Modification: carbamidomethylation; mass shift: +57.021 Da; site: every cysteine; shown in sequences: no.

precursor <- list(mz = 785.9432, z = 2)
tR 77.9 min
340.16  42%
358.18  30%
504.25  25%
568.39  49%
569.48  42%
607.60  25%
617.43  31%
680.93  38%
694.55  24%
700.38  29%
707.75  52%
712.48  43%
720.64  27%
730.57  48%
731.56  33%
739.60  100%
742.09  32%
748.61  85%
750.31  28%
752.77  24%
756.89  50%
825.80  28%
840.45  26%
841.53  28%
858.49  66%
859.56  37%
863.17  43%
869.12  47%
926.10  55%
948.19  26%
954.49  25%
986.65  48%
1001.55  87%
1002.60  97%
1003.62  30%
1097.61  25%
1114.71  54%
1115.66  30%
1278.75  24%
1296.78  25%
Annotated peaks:
m/z 340.16: b3-H2O
m/z 358.18: b3
m/z 504.25: y6
m/z 568.39: b5-NH3
m/z 607.60: y13^2
m/z 617.43: y7
m/z 707.75: y15^2
m/z 730.57: y8
m/z 748.61: b15^2
m/z 840.45: y10-H2O
m/z 841.53: b8
m/z 858.49: y10
m/z 859.56: y10 iso1
m/z 954.49: b9
m/z 986.65: y11
m/z 1097.61: y12-NH3
m/z 1114.71: y12
m/z 1115.66: y12 iso1
m/z 1278.75: b13-H2O
m/z 1296.78: b13
Best hit: (+42.01)-DSLVQKAGIISAAKAG [0.75]
Precursor neutral mass: 1569.872 Da

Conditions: The sample under study is from Schizosaccharomyces pombe OY26. Conditions of this sample: strain: oy26; material: whole cell lysate; extract: in-gel digest with AspN. Protease used: Asp-N. The mass spectrometer used was LTQ Orbitrap Elite, with CID as the fragmentation method. Expect fragment mass errors of up to 0.5 m/z.